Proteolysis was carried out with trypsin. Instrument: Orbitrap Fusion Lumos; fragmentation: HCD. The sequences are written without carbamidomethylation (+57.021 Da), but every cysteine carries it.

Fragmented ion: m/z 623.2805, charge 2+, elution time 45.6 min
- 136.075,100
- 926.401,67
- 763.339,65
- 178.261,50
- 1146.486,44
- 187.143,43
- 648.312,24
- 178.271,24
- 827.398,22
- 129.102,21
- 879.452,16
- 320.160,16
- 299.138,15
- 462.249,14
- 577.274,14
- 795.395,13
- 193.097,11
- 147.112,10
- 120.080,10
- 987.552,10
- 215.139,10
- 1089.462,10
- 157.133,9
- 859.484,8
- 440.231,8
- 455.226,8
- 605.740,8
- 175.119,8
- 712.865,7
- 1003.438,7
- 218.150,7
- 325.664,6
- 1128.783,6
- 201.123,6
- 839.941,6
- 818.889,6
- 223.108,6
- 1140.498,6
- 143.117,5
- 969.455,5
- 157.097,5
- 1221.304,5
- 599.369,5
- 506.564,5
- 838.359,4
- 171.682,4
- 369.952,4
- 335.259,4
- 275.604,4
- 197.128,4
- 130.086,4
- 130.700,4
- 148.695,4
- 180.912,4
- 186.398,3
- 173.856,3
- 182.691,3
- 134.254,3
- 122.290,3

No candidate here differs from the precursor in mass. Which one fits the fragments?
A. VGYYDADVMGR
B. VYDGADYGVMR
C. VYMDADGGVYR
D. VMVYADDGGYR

(A)

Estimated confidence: 99%
Peak annotations:
m/z 129.102: a2
m/z 136.075: imm(Y)
m/z 157.097: b2
m/z 175.119: y1
m/z 320.160: b3
m/z 462.249: y4
m/z 577.274: y5
m/z 648.312: y6
m/z 763.339: y7
m/z 926.401: y8
m/z 1089.462: y9
m/z 1146.486: y10